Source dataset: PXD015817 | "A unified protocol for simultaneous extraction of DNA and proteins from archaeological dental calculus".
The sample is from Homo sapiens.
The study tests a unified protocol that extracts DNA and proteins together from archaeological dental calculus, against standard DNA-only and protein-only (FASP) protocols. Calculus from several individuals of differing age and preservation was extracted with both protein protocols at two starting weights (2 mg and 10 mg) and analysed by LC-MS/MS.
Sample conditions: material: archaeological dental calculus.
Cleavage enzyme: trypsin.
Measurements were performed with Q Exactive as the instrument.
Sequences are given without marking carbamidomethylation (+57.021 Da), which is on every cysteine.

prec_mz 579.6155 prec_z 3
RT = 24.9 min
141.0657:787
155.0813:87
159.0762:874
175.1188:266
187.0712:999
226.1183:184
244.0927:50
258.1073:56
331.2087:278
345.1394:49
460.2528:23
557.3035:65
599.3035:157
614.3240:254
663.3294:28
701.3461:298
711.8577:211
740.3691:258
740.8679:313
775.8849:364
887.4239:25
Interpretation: GEAGPQGPRGSEGPQ[+0.9840]GVR (confidence 98%)
Mods: deamidation on Q15
Elemental formula: C70H113N25O27
Precursor error: +0.5 ppm
Share of listed intensity explained: 79%
Bond coverage: 11 of 17
Labelled peaks:
- 175.1188: y1
- 331.2087: y3
- 460.2528: y4
- 557.3035: y5
- 614.3240: y6
- 887.4239: y9
- 599.3035: y12(2+)
- 663.3294: y13(2+)
- 711.8577: y14(2+)
- 740.3691: y15(2+)
- 775.8849: y16(2+)
- 187.0712: b2
- 258.1073: b3
- 159.0762: a2
- 155.0813: internal GP
- 226.1183: internal PQ
- 740.8679: y15(2+)+i